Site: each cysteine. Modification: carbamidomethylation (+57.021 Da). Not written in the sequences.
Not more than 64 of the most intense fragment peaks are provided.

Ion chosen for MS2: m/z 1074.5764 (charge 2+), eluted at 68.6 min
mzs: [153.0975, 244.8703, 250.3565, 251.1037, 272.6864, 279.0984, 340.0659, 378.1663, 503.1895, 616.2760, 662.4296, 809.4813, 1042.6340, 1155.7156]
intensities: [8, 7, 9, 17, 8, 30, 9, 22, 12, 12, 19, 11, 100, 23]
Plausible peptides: {"DYVLDCNILPPLLQLFSK": "60%"}
Matched peaks: 251.1037 (a2) | 279.0984 (b2) | 378.1663 (b3) | 503.1895 (internal-LDCN) | 1042.6340 (y9) | 1155.7156 (y10)

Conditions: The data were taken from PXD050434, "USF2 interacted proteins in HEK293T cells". The sample derives from Homo sapiens. Protease: trypsin. For these measurements the instrument was Orbitrap Exploris 240 and fragmentation was done by HCD.